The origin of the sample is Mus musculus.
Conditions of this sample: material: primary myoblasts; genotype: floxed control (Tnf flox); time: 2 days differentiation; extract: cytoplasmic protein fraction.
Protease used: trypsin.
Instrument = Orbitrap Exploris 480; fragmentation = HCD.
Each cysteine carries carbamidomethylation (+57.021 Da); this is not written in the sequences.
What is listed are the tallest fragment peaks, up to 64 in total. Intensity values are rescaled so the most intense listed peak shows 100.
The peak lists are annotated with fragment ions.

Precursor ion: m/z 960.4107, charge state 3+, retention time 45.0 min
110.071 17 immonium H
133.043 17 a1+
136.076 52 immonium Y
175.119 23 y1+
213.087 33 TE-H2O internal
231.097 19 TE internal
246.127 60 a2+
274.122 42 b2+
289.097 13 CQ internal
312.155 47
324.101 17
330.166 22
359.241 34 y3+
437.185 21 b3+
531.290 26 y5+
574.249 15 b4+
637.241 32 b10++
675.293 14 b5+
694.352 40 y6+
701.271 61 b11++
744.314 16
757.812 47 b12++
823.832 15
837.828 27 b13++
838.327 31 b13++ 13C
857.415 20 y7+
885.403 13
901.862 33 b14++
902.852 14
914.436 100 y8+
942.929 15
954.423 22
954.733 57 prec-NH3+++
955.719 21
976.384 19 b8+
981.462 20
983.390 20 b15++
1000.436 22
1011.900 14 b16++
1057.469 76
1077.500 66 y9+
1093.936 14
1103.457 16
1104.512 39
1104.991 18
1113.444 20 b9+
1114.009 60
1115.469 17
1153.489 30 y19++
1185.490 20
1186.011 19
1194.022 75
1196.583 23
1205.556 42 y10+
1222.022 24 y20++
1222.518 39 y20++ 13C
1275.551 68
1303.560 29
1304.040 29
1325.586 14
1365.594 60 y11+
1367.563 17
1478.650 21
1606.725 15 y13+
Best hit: CLYHTEGDHCQLCQYGYYGDALR
Confidence: probable, 90%
Calculated mass: 2878.1898 Da
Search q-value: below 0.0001
From protein: Laminin subunit beta-1 (Lamb1, P02469)
Location: 1000-1022
Protein's organism: Mus musculus
Order not fixed by the main ion series: C1-L2, E6-D8, G19-D20, A21-L22